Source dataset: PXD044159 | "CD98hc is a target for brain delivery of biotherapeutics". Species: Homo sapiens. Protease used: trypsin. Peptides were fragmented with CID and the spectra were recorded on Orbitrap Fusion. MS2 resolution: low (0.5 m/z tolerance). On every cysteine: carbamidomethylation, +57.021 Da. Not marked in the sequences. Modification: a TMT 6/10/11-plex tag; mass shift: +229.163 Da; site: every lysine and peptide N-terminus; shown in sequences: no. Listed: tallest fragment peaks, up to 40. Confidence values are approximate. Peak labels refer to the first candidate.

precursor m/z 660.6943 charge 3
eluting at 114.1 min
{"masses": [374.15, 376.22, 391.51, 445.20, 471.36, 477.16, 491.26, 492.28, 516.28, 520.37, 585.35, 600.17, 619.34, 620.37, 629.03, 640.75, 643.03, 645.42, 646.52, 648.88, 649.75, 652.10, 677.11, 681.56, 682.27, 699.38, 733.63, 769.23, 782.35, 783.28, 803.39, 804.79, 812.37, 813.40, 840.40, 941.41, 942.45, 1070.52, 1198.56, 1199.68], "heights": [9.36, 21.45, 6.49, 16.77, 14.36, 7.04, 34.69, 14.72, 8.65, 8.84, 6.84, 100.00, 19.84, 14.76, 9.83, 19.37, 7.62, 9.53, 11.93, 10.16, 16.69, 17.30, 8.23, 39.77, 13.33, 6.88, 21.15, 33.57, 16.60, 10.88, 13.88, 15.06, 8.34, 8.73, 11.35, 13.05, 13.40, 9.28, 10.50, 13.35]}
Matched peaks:
376.22 → y1
391.51 → y4++
471.36 → b2 or b6++
491.26 → y2
492.28 → y2 M+1
520.37 → y6++
600.17 → b8++
619.34 → y3
681.56 → b9++
682.27 → b4-NH3
699.38 → b4
782.35 → y4
783.28 → y4 M+1
803.39 → b11++
812.37 → b5
941.41 → b6
1198.56 → b8
Top hit: LQVELEQEYQDK (near certain)
Modified residues: only the fixed ones
Formula: C82[13C]8H144N18[15N]2O29
Calculated mass: 1979.0617 Da
Mass error: -0.3 ppm
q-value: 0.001
Protein: 1-phosphatidylinositol 4,5-bisphosphate phosphodiesterase beta-1 (PLCB1, Q9NQ66)
Position in protein: 1142-1153
Precursor neutral mass: 1979.061 Da
Residues the ladder does not order: L1-E4, Q7-E8